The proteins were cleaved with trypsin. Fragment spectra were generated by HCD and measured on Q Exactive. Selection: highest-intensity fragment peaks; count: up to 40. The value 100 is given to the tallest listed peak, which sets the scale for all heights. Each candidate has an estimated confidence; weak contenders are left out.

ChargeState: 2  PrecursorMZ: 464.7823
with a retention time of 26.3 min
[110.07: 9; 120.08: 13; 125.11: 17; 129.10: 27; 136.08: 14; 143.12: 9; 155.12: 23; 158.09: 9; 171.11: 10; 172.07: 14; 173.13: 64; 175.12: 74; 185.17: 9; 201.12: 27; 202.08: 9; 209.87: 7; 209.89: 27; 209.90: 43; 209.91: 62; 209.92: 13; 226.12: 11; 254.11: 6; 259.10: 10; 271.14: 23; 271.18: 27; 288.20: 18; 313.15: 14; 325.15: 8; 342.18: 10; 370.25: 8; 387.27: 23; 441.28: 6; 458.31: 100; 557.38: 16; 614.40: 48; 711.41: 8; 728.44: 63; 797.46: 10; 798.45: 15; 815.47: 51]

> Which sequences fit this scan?
1. LSNGVAVIR (prob. 99%)

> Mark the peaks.
143.12 internal VA-CO, 158.09 y1-NH3, 171.11 internal VA, 172.07 internal NG, 173.13 a2, 175.12 y1, 201.12 b2, 202.08 internal SN, 259.10 internal SNG, 271.14 internal NGV, 271.18 y2-NH3, 288.20 y2, 342.18 internal NGVA, 370.25 y3-NH3, 387.27 y3, 441.28 y4-NH3, 458.31 y4, 557.38 y5, 614.40 y6, 711.41 y7-NH3, 728.44 y7, 797.46 y8-H2O, 798.45 y8-NH3, 815.47 y8

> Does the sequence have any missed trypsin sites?
There are none.

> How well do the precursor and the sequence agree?
Calculated m/z: 464.7824; error: -0.1 ppm.

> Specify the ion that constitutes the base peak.
The peak at m/z 458.31 comes from y4, that is, the last 4 residues (AVIR), charge 1+.

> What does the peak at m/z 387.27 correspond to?
mz=387.27; ion=y3; description=the last 3 residues (VIR), charge 1+